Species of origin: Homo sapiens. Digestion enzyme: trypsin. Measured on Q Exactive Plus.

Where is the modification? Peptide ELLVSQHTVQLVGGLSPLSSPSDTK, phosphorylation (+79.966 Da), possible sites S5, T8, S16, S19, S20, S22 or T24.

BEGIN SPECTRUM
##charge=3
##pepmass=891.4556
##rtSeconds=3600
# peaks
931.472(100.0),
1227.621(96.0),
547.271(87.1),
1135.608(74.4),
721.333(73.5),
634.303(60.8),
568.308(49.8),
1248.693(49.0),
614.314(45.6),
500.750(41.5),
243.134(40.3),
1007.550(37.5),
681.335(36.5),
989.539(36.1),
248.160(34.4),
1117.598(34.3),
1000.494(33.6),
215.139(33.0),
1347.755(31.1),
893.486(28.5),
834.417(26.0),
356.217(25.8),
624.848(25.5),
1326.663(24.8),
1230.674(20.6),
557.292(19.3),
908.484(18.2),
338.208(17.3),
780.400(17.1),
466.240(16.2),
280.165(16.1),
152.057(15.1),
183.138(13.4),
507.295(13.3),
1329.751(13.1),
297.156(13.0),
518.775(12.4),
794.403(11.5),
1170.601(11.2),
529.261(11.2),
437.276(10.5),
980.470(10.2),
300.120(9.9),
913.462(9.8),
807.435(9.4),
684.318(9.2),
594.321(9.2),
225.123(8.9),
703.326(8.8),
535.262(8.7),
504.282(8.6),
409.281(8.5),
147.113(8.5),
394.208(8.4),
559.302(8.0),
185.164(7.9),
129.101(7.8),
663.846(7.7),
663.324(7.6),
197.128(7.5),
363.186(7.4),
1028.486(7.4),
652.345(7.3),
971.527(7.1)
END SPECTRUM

The peptide is ELLVSQHTVQLVGGLS(ph)PLSSPSDTK; the site is S16. y7 at 721.333, y8 at 834.417 and y9 at 931.472: consistent with S16, not with S19. A fit to y6 at 634.303, y7 at 721.333 and y9 at 931.472 is obtained with S16 and not with S20. The signal assigned to y5 at 547.271, y7 at 721.333 and y9 at 931.472 is compatible with S16 and not with S22.

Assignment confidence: 0.99
Interpreted peaks: y1 (147.113); y2 (248.160); y3 (363.186); y5 (547.271); y6 (634.303); y7 (721.333); y8 (834.417); y9 (931.472); y9++ (466.240); b2 (243.134); b3 (356.217); b7 (807.435); b8 (908.484); b9 (1007.550); b9++ (504.282); b10 (1135.608); b10++ (568.308); b11 (1248.693); b11++ (624.848); b12 (1347.755); y1-H2O (129.101); y5-H2O (529.261); y7-H2O (703.326); y9-H2O (913.462); y10-H3PO4 (1000.494); y10-H3PO4++ (500.750); y11-H3PO4++ (557.292); y12-H3PO4 (1170.601); y13-H3PO4 (1227.621); y13-H3PO4++ (614.314); y14-H3PO4++ (663.846); b2-H2O (225.123); b3-H2O (338.208); b4-H2O (437.276); b9-H2O (989.539); b10-H2O (1117.598); b10-H2O++ (559.302); b11-H2O (1230.674); b12-H2O (1329.751); a2 (215.139); internal PSD (300.120)